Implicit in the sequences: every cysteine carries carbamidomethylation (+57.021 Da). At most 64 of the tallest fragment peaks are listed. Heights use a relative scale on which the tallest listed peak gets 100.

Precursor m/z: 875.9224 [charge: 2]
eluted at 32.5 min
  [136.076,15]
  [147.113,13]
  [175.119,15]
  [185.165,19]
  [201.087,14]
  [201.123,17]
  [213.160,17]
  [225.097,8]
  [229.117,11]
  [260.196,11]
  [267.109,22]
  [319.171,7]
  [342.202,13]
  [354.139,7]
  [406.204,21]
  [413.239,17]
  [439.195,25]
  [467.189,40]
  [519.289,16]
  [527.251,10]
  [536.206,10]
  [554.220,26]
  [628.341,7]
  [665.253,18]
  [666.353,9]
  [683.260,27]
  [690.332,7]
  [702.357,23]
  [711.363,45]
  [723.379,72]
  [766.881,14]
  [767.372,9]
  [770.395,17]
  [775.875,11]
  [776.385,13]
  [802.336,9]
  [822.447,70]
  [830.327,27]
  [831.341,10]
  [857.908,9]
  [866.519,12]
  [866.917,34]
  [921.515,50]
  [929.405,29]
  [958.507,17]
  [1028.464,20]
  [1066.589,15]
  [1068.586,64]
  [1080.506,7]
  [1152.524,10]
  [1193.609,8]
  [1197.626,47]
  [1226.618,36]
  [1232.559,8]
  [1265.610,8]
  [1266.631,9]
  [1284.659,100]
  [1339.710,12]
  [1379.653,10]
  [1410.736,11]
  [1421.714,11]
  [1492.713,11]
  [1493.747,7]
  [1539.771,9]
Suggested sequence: AEEHSEFVVGFISGSR (prob. 99%)
Modified residues: none; Molecular formula: C77H115N21O26; Precursor error: -1.1 ppm; Share of listed intensity explained: 71%; Cleavages seen: 13 of 15; Measured neutral mass: 1749.830 Da; Order taken from the database: A1-E2, G14-S15
What each peak is:
  [136.076,15] ?
  [147.113,13] ?
  [175.119,15] y1
  [185.165,19] ?
  [201.087,14] b2
  [201.123,17] int(IS)
  [213.160,17] ?
  [225.097,8] int(HS)
  [229.117,11] ?
  [260.196,11] ?
  [267.109,22] int(EH)
  [319.171,7] y3
  [342.202,13] ?
  [354.139,7] int(EHS)
  [406.204,21] y4
  [413.239,17] ?
  [439.195,25] a4
  [467.189,40] b4
  [519.289,16] y5
  [527.251,10] ?
  [536.206,10] b5-H2O
  [554.220,26] b5
  [628.341,7] ?
  [665.253,18] b6-H2O
  [666.353,9] y6
  [683.260,27] b6
  [690.332,7] ?
  [702.357,23] y13-H2O^2
  [711.363,45] y13^2
  [723.379,72] y7
  [766.881,14] y14-H2O^2
  [767.372,9] y14-NH3^2
  [770.395,17] ?
  [775.875,11] ?
  [776.385,13] ?
  [802.336,9] a7
  [822.447,70] y8
  [830.327,27] b7
  [831.341,10] ?
  [857.908,9] ?
  [866.519,12] ?
  [866.917,34] precursor-H2O^2
  [921.515,50] y9
  [929.405,29] b8
  [958.507,17] ?
  [1028.464,20] b9
  [1066.589,15] ?
  [1068.586,64] y10
  [1080.506,7] ?
  [1152.524,10] ?
  [1193.609,8] ?
  [1197.626,47] y11
  [1226.618,36] ?
  [1232.559,8] b11
  [1265.610,8] ?
  [1266.631,9] ?
  [1284.659,100] y12
  [1339.710,12] ?
  [1379.653,10] ?
  [1410.736,11] ?
  [1421.714,11] y13
  [1492.713,11] ?
  [1493.747,7] ?
  [1539.771,9] ?

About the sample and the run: The material is from Homo sapiens. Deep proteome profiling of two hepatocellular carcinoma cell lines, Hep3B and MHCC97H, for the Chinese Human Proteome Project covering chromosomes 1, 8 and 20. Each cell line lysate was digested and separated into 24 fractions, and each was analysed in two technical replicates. Recorded for this sample: run type: fraction series; strain: Hep3B; material: cells; health: hepatocellular carcinoma; method: Q Exactive, data-dependent LC-MS/MS; fraction: fraction 8. The experiment used HCD for fragmentation.